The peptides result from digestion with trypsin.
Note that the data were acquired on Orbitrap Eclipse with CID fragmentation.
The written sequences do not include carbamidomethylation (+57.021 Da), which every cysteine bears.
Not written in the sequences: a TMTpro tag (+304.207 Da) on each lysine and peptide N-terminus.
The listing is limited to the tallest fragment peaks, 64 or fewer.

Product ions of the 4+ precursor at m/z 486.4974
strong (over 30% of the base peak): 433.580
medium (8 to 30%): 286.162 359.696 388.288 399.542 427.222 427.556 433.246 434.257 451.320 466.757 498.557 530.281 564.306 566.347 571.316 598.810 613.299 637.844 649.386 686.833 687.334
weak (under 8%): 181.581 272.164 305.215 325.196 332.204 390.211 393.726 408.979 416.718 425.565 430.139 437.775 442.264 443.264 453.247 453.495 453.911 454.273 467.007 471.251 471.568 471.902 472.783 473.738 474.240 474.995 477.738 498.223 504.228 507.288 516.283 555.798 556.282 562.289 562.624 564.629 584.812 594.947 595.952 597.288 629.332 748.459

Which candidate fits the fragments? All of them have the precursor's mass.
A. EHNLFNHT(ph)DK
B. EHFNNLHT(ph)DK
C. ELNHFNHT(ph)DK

EHFNNLHT(ph)DK, listed as B.

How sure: 99%
Ions assigned: 286.162 -> b2²⁺, 305.215 -> tag ion, 325.196 -> y3-H3PO4²⁺, 359.696 -> b3²⁺, 393.726 -> y4-H3PO4²⁺, 399.542 -> b7³⁺, 416.718 -> b4²⁺, 434.257 -> b1, 451.320 -> y1, 473.738 -> b5²⁺, 474.240 -> b5²⁺ isotope, 498.223 -> b9³⁺, 498.557 -> b9³⁺ isotope, 507.288 -> y6-H3PO4²⁺, 530.281 -> b6²⁺, 556.282 -> y6²⁺, 564.306 -> y7-H3PO4²⁺, 566.347 -> y2, 571.316 -> b2, 598.810 -> b7²⁺, 613.299 -> y7²⁺, 637.844 -> y8-H3PO4²⁺, 649.386 -> y3-H3PO4, 686.833 -> y8²⁺, 687.334 -> y8²⁺ isotope